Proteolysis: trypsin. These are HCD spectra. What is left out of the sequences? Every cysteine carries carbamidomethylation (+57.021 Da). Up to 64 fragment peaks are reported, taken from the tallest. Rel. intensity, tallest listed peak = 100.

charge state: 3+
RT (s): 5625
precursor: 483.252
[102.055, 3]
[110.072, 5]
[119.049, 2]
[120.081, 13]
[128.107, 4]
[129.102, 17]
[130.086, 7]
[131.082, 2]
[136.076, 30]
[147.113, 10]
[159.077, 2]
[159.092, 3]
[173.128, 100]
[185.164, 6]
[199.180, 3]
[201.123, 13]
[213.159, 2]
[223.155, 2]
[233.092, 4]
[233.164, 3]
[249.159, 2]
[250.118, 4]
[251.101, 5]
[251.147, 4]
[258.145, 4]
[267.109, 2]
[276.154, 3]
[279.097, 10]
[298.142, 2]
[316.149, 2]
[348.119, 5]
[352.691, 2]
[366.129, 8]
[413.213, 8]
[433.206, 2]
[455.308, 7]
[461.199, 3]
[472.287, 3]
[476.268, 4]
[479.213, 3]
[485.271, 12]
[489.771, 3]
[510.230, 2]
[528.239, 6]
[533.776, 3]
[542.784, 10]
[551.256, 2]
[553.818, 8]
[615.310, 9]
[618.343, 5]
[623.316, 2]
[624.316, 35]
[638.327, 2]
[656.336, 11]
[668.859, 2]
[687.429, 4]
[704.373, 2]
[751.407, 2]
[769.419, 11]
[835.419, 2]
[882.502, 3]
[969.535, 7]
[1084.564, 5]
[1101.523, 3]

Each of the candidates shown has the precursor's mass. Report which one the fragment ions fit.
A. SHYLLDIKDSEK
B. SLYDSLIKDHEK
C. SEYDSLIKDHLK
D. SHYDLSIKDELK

Option B, SLYDSLIKDHEK. Tally of matched b and y ions: 2 for A, 14 for B, 1 for C and 1 for D.

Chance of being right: 99%
Peak identities: 102.055 imm E, 110.072 imm H, 129.102 y1-H2O, 130.086 y1-NH3, 136.076 imm Y, 147.113 y1, 173.128 a2, 201.123 b2, 251.101 internal YD-CO, 258.145 y2-H2O, 267.109 internal HE, 276.154 y2, 279.097 internal YD, 298.142 internal DSL-H2O, 316.149 internal DSL, 348.119 internal YDS-H2O, 366.129 internal YDS, 413.213 y3, 461.199 b4-H2O, 476.268 y8-H2O++, 479.213 b4, 485.271 y8++, 510.230 y4-H2O, 528.239 y4, 533.776 y9-H2O++, 542.784 y9++, 615.310 y10-H2O++, 624.316 y10++, 638.327 y5-H2O, 656.336 y5, 751.407 y6-H2O, 769.419 y6, 882.502 y7, 969.535 y8, 1084.564 y9